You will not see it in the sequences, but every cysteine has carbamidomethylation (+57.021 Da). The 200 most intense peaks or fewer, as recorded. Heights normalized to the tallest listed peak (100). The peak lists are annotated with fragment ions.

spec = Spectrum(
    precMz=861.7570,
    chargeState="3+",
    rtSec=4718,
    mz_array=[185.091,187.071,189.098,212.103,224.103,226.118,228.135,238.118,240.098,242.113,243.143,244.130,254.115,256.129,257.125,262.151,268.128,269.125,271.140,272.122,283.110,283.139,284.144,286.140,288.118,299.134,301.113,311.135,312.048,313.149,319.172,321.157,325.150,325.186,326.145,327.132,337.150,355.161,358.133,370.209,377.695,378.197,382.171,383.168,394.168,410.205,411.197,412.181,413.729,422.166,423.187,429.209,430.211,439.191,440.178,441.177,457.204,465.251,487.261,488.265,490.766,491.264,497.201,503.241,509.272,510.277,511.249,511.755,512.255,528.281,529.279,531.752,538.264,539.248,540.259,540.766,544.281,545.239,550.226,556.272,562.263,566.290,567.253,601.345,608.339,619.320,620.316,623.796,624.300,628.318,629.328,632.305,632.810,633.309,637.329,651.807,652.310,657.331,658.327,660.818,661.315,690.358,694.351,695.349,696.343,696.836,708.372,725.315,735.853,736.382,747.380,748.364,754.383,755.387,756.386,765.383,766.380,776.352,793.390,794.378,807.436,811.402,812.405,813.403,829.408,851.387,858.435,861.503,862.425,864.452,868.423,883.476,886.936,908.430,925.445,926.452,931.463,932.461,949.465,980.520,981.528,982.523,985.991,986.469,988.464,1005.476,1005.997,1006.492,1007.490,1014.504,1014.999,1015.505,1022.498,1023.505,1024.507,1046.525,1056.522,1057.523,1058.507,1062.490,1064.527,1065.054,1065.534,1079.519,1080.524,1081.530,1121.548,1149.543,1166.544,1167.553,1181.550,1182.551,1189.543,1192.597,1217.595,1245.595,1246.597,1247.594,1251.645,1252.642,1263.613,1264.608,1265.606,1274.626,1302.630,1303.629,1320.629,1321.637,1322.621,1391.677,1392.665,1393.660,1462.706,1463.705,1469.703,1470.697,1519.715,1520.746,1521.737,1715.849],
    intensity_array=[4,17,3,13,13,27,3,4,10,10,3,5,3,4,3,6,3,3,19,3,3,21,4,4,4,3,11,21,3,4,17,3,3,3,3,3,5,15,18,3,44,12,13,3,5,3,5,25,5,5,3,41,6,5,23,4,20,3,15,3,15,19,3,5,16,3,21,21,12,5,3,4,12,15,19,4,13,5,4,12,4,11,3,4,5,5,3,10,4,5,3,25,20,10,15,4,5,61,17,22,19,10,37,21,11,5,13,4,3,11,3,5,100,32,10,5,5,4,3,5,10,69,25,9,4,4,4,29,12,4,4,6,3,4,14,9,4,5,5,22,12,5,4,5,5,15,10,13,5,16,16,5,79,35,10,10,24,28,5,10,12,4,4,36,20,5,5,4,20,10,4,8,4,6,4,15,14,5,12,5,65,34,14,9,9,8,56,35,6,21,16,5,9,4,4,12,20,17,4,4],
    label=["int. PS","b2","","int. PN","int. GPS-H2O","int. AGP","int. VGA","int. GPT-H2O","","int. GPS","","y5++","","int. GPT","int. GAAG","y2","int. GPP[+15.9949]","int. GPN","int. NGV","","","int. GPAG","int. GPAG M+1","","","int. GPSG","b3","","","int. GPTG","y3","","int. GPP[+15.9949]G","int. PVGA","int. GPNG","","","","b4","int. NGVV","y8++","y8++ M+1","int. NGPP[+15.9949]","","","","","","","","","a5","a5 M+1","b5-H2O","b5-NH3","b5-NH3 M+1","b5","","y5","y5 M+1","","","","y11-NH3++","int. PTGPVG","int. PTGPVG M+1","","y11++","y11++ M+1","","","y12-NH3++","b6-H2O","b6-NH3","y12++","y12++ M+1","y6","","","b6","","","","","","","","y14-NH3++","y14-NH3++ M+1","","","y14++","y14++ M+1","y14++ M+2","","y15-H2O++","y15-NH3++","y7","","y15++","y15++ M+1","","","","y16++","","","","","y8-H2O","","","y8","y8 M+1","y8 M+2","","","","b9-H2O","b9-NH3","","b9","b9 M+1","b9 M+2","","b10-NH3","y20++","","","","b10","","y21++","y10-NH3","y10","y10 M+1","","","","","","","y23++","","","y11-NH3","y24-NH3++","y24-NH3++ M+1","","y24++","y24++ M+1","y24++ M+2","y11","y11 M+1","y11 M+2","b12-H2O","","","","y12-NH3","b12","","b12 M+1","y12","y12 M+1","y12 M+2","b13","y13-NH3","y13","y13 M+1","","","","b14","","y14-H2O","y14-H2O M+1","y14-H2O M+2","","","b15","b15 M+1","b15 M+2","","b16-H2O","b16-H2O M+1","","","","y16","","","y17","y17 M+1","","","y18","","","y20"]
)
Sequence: GENGVVGPTGPVGAAGPSGPNGPP[+15.9949]GPAGSR [fairly confident]
Mods: oxidation on P24; Molecular formula: C108H171N35O39; Monoisotopic mass: 2582.2473 Da; Precursor mass error: +0.7 ppm; Bonds covered: 23 of 29; Stretches of unproven order: G1-E2, P8-T9, P11-V12, N21-G22, P26-A27, S29-R30

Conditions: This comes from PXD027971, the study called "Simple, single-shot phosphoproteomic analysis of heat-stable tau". The study covers Macaca mulatta and Rattus norvegicus. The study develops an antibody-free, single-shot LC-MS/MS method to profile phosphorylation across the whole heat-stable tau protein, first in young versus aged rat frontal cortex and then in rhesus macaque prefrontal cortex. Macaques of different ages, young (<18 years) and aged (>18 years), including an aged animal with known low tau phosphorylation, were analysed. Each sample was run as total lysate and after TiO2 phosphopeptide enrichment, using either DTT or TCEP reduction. Sample conditions: material: dorsolateral prefrontal cortex; time: 15.5 years of age; age group: young; extract: heat-stable fraction, total lysate (unenriched). The proteins had been digested by trypsin. Which instrument? Q Exactive.